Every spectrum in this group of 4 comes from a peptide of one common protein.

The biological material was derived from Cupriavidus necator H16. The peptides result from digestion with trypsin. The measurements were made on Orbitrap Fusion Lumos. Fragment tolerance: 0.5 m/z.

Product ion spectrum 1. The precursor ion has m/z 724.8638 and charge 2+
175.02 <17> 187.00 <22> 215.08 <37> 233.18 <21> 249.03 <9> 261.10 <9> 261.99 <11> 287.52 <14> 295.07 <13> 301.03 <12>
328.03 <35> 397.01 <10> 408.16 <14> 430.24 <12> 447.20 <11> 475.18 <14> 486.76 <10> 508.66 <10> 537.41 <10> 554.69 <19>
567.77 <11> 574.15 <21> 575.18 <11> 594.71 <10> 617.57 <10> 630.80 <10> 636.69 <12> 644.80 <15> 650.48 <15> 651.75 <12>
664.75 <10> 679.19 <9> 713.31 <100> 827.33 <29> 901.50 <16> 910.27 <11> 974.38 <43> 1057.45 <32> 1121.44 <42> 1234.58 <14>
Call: DVLFM(ox)NPADLAAR
Reliability: 99%
Identified fragments: 713.31 (y7) | 974.38 (y9) | 1121.44 (y10) | 215.08 (b2) | 328.03 (b3) | 827.33 (y8) | 187.00 (a2) | 175.02 (y1) | 475.18 (b4) | 1234.58 (y11) | 430.24 (y4) | 447.20 (a4)

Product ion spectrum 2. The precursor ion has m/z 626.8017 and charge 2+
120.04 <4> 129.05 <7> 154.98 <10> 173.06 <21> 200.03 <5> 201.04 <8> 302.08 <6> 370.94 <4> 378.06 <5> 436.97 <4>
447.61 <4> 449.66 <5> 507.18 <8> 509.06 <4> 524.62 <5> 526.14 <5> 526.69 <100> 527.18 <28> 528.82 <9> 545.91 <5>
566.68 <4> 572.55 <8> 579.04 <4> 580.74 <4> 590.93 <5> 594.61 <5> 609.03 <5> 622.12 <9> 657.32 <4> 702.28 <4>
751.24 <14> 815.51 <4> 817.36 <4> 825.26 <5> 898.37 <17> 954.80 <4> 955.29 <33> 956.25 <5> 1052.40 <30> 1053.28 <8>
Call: TVPGFEDFNAR
Reliability: 99%
Identified fragments: 526.69 (y9++) | 955.29 (y8) | 1052.40 (y9) | 173.06 (a2) | 898.37 (y7) | 751.24 (y6) | 622.12 (y5) | 1053.28 (y9 iso1) | 507.18 (y4) | 201.04 (b2) | 956.25 (y8 iso1) | 449.66 (y7++) | 120.04 (imm F)

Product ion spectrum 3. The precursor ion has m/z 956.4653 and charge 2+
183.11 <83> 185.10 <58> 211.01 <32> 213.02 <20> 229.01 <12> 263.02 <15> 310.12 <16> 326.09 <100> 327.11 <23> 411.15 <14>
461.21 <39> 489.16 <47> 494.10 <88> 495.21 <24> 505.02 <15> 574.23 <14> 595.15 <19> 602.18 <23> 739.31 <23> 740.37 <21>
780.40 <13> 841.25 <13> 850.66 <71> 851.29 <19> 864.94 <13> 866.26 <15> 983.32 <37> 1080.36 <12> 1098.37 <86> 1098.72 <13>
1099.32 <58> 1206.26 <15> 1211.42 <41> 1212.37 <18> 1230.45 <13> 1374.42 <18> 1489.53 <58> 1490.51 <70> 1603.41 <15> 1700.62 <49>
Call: LVPLDYIDEDSGTPSYK
Reliability: 99%
Identified fragments: 494.10 (y4) | 1098.37 (y10) | 850.66 (y15++) | 185.10 (a2) | 1489.53 (y13) | 1211.42 (y11) | 983.32 (y9) | 495.21 (y4 iso1) | 739.31 (y7) | 213.02 (b2) | 595.15 (y5) | 1212.37 (y11 iso1) | 1374.42 (y12) | 310.12 (b3 or y2) | 841.25 (y15-H2O++) | 1080.36 (y10-H2O)

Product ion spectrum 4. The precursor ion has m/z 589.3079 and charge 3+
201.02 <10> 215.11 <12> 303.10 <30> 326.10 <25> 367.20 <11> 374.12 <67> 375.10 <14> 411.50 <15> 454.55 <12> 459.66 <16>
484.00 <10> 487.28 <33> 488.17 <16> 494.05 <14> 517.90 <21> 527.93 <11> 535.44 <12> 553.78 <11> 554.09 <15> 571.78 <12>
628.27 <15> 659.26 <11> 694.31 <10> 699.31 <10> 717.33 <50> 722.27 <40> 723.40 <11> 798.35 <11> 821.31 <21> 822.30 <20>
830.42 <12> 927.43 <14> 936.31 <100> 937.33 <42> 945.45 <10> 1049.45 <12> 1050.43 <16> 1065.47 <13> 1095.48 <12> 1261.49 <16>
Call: GLEHGDLVDIETIAAGR
Reliability: 99%
Identified fragments: 936.31 (b9) | 374.12 (y4) | 717.33 (y7) | 937.33 (b9 iso1) | 722.27 (b7) | 487.28 (y5) | 303.10 (y3) | 821.31 (b8) | 1261.49 (b12-H2O) | 459.66 (b9-H2O++) | 411.50 (b8++) | 628.27 (y12-NH3++ or y12-H2O++) | 375.10 (y4 iso1) | 494.05 (b5) | 927.43 (y9-H2O) | 830.42 (y8) | 1049.45 (b10) | 215.11 (y2-NH3) | 798.35 (y15++) | 723.40 (b7 iso1) | 694.31 (a7) | 699.31 (y7-H2O) | 945.45 (y9)

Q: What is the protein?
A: FdhF/YdeP family oxidoreductase (cbbB, Q0K1F2).

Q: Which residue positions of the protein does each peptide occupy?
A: TVPGFEDFNAR (586-596), DVLFMNPADLAAR (671-683), GLEHGDLVDIETIAAGR (684-700), LVPLDYIDEDSGTPSYK (729-745).

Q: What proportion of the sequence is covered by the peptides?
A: covered=58; length=757 residues; coverage=8%